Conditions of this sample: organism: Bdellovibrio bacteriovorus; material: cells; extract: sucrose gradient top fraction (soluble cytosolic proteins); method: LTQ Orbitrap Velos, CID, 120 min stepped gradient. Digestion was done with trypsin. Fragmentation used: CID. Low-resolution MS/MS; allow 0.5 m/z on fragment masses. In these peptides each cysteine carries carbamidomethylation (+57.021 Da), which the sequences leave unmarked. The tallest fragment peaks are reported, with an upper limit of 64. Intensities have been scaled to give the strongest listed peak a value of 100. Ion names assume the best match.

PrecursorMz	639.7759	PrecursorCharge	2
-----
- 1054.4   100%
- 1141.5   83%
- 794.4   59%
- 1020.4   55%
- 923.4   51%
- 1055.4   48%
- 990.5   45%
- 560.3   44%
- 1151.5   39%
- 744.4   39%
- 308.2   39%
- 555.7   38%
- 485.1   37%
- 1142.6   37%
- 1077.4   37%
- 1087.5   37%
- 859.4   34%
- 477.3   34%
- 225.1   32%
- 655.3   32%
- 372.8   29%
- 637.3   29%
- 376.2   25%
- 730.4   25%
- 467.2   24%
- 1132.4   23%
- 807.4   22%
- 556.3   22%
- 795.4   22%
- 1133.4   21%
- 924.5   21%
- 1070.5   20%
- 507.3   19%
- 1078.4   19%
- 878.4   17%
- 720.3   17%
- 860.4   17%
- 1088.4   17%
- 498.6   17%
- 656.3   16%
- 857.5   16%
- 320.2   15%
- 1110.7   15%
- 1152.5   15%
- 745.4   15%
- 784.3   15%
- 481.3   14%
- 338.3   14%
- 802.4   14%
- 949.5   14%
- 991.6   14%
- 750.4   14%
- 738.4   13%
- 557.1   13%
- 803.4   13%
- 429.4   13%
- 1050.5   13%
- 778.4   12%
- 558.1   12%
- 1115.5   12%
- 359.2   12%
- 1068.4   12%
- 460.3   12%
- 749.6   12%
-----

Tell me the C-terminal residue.
Lysine, written K.

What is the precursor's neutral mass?
1277.537 Da, calculated as (m/z − 1.00728) × 2.

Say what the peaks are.
376.2 [y3+ +NDK]; 477.3 [y4+ +T]; 794.4 [y7+ +GIM[Oxidation]]; 923.4 [y8+ +E]; 1054.4 [y9+ +M]; 1141.5 [y10+ +S]; 225.1 [b2+ +HS]; 485.1 [b4+ +ME]; 655.3 [b6+ +GI]; 802.4 [b7+ +M[Oxidation]]; 1132.4 [b10+ +TND]; 720.3 [y6-NH3+]; 467.2 [b4-H2O+]; 637.3 [b6-H2O+]; 784.3 [b7-H2O+]; 1115.5 [b10-NH3+]; 656.3 [b6+ M+1]; 795.4 [y7+ M+1]; 924.5 [y8+ M+1]; 1055.4 [y9+ M+1]; 1142.6 [y10+ M+1]

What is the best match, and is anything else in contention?
HSMEGIM[Oxidation]TNDK, very high

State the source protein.
Ribonuclease R (rnr, A0A1Z3NC29, Bdellovibrio bacteriovorus), residues 36 to 46.

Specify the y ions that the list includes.
y3, y4, y7, y8, y9 and y10.

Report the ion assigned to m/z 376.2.
m/z 376.2 is assigned as y3+, that is, the last 3 residues (NDK), charge 1+.